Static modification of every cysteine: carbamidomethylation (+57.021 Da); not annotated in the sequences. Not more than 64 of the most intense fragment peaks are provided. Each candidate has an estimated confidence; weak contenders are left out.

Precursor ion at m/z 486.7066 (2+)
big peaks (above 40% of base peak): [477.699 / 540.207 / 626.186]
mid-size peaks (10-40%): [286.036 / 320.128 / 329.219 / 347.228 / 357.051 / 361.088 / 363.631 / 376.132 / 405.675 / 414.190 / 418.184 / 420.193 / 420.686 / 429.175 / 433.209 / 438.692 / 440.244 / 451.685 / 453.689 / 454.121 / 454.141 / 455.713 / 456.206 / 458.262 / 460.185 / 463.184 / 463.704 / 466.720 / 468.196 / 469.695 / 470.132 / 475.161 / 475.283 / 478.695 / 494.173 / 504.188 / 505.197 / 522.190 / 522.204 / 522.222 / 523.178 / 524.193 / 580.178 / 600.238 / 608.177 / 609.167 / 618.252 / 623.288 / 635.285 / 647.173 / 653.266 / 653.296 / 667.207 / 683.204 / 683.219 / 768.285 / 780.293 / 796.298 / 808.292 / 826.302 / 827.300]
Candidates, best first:
1. SMTLGYWD [less likely, 30%]
2. none of these [more likely than not, 70%]
Measured neutral mass: 971.399 Da
Labelled peaks: 540.207: y4, 320.128: b3, 433.209: b4, 653.296: b6, 522.204: y4-H2O, 635.285: b6-H2O, 477.699: prec-H2O^2

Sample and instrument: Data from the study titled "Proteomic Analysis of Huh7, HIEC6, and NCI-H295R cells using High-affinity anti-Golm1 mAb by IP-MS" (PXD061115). organism=Homo sapiens. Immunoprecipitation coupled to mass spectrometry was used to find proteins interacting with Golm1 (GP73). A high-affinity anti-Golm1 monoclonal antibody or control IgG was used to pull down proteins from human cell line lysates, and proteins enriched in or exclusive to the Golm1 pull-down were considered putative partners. Sample details: strain: NCI-H295R; treatment: control IgG pull-down; extract: immunoprecipitation. The digestion used trypsin. Data were collected on Bruker Daltonics timsTOF series.